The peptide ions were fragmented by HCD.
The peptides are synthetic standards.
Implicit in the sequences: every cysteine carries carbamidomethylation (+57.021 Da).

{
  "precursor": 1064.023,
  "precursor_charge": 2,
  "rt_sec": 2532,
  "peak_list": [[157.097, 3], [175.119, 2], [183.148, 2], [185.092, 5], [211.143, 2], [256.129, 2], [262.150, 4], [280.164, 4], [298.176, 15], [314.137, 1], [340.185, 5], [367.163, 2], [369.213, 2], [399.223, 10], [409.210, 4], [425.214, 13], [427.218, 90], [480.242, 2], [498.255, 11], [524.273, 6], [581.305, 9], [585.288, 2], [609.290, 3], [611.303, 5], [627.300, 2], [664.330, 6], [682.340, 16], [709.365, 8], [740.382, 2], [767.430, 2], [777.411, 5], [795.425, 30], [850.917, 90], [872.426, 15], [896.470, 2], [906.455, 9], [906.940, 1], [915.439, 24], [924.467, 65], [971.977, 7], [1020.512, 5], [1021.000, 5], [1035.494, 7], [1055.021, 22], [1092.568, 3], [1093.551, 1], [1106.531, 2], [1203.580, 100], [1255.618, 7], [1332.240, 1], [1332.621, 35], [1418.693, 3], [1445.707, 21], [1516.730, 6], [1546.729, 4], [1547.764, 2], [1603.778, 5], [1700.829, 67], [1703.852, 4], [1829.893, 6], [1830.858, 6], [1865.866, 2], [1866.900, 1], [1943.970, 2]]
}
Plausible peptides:
#1 SPIEPSALEPAYYQGVYSR (0.99)
Mods: none | Calculated monoisotopic mass: 2126.0320 Da | Intensity explained: 95% | Backbone bonds with an ion: 18 of 18 | Order taken from the database: none
Peak identities: a2 157.097, y1 175.119, int PI-CO 183.148, b2 185.092, int PI 211.143, int PSA 256.129, y2 262.150, b3-H2O 280.164, b3 298.176, int EPS 314.137, int PIE 340.185, int PSAL 369.213, a4 399.223, b4-H2O 409.210, y3 425.214, b4 427.218, int PSALE 498.255, b5 524.273, y5 581.305, b6 611.303, b7-H2O 664.330, b7 682.340, y6 709.365, a8 767.430, b8-H2O 777.411, b8 795.425, y15^2+ 850.917, y7 872.426, a9 896.470, b9-H2O 906.455, y16^2+ 915.439, b9 924.467, y17^2+ 971.977, y18^2+ 1020.512, y8 1035.494, parent-H2O^2+ 1055.021, b11 1092.568, y9 1106.531, y10 1203.580, b12 1255.618, y11 1332.621, b13 1418.693, y12 1445.707, y13 1516.730, b14 1546.729, b15 1603.778, y15 1700.829